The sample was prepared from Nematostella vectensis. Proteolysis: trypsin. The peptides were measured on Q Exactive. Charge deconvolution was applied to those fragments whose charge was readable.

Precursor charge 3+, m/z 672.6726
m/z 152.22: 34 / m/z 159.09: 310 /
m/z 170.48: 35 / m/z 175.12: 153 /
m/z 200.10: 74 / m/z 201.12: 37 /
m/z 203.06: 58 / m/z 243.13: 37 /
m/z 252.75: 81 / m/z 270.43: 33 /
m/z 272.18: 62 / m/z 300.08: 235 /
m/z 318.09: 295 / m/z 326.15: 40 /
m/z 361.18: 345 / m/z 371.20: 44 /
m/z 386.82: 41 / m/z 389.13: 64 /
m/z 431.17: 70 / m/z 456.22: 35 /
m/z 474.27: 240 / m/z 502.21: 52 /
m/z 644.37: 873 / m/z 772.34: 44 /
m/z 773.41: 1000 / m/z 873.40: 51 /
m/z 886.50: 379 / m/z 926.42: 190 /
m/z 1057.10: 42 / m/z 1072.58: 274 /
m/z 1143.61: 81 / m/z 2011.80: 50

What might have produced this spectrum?
DSDLAAQATAWIEGILGER, probability 99%

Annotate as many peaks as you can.
y1 = 175.12; y3 = 361.18; y4 = 474.27; y6 = 644.37; y7 = 773.41; y8 = 886.50; y9 = 1072.58; y10 = 1143.61; b2 = 203.06; b3 = 318.09; b4 = 431.17; b5 = 502.21; b8 = 772.34; b9 = 873.40; b3-H2O = 300.08; b10-H2O = 926.42; AQ internal = 200.10; IE internal = 243.13; immonium W = 159.09

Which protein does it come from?
Transgelin (NEMVEDRAFT_v1g161196, A7RPC0), residues 23 to 41.

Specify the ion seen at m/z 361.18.
m/z 361.18 is due to y3, that is, the last 3 residues (GER), charge 1+.